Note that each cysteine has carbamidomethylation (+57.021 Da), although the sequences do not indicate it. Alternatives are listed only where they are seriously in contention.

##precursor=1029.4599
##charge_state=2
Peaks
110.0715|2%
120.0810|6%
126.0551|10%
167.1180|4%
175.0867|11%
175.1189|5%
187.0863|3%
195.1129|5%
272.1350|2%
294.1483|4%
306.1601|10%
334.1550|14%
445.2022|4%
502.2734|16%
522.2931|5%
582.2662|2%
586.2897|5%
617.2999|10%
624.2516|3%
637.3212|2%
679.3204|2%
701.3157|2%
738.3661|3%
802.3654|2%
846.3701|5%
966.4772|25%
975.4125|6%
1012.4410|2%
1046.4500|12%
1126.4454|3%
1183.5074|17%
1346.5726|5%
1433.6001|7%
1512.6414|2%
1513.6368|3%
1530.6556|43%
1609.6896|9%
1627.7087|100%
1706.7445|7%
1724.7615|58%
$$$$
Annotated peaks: 175.1189 [y1], 502.2734 [y4], 617.2999 [y5], 846.3701 [y7], 975.4125 [y8], 1046.4500 [y9], 1183.5074 [y10], 1346.5726 [y11], 1433.6001 [y12], 1530.6556 [y13], 1627.7087 [y14], 1724.7615 [y15], 334.1550 [b2], 272.1350 [y2-NH3], 1512.6414 [y13-H2O], 1513.6368 [y13-NH3], 1609.6896 [y14-H2O], 1706.7445 [y15-H2O], 306.1601 [a2], 167.1180 [internal PP-CO], 195.1129 [internal PP], 582.2662 [internal PPSYH], 679.3204 [internal PPPSYH], 110.0715 [H immonium], 120.0810 [F immonium]
Best hit: FWPPPSYHAENDDNVNR
Confidence: 99%
Mods: none

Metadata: The study covers Spodoptera frugiperda and Trichoplusia ni. Recorded for this sample: strain: Sf21; material: cells; extract: tryptic peptides, high pH reversed-phase prefractionated; method: MaxQuant Andromeda peak list, HCD FTMS. Enzyme used for proteolysis: trypsin. The peak lists were processed by MaxQuant, which moves fragments of known charge to their 1+ m/z.